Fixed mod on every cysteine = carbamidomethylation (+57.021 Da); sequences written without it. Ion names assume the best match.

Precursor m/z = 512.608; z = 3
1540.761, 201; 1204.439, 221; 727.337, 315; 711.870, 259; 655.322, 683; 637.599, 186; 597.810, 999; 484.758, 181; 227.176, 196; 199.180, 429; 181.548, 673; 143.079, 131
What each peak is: 199.180 a2; 227.176 b2; 484.758 y7^2+; 597.810 y9^2+; 655.322 y10^2+; 711.870 y11^2+; 727.337 y5
First choice: ILDPEKLFFEER (90%)
Modified residues: none
Molecular formula: C72H110N16O21
Cleavages seen: 5 of 11
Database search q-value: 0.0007
Species: Mus musculus
Neutral mass: 1534.802 Da
Order not shown by the fragments: P4-E5, K6-L7, F8-R12

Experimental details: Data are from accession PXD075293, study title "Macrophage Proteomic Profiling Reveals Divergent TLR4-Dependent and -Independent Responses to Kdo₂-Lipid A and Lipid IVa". Sample species: Mus musculus. Immortalized mouse bone-marrow-derived macrophages were stimulated with hexa-acylated Kdo2-lipid A or tetra-acylated lipid IVa extracellularly, by transfection, or by Pam3CSK4 priming followed by transfection (non-canonical inflammasome stimulation), and profiled by label-free proteomics. These runs are a pilot comparing acyloxyacyl hydrolase (AOAH) knockout and wild-type macrophages under double stimulation with Kdo2-lipid A. Experimental condition: strain: immortalized bone-marrow-derived macrophages (iBMDM); material: cells; genotype: AOAH knockout; treatment: Pam3CSK4 priming then transfected Kdo2-lipid A (double stimulation); time: 6 h priming then 24 h transfection. Digestion enzyme: trypsin. Spectra from LTQ Orbitrap Elite, fragmentation method HCD.